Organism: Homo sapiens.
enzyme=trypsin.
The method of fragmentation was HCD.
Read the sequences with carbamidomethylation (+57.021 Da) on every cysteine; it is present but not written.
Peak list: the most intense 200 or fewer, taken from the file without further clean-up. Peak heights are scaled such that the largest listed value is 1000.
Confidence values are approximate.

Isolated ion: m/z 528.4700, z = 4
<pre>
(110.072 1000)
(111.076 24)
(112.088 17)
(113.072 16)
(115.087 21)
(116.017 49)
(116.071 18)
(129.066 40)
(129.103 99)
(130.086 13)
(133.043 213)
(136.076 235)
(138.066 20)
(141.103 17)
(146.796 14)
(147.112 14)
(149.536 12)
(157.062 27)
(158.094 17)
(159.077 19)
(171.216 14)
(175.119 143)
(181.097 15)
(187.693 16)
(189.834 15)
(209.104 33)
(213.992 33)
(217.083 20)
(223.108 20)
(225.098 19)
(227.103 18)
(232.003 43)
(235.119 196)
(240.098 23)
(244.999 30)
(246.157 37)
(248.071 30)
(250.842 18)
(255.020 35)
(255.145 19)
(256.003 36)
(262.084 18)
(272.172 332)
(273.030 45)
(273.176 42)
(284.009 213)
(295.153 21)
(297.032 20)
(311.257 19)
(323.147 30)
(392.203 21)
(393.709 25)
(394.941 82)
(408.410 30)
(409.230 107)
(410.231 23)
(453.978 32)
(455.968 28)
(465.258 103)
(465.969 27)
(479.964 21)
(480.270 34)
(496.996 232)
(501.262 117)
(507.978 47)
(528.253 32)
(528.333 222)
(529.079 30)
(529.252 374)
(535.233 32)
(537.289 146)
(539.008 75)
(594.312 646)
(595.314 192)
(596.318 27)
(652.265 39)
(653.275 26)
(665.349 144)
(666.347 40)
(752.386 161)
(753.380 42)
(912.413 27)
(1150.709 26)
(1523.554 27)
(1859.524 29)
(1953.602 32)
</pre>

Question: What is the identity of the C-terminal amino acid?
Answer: Arginine (R)

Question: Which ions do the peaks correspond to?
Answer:
y1 +R	175.119
y2 +P	272.172
y3 +H	409.230
y4 +A	480.270
y5 +G	537.289
y6 +G	594.312
y7 +A	665.349
y8 +S	752.386
y9 +C	912.413
b2 +HP	235.119
b6	652.265
y1-NH3	158.094
y2-NH3	255.145
y3-NH3	392.203
AG internal	129.066
SA internal	159.077
AH internal	209.104
ES internal	217.083
SH internal	225.098
PE internal	227.103
CS internal	248.071
GGAH internal	323.147
imm(H)	110.072
imm(R-NH3)	112.088
imm(C(cam))	133.043
imm(Y)	136.076
imm(H) isotope	111.076
y2 isotope	273.176
y3 isotope	410.231
y6 isotope	595.314
y6 2nd isotope	596.318
y7 isotope	666.347

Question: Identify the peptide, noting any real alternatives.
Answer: HPESNSHCSYCSAGGAHPR
ID confidence: confident
Other candidates: n/a

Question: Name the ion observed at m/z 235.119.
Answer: The identity of the m/z 235.119 peak is b2: the first 2 residues (HP), charge 1+.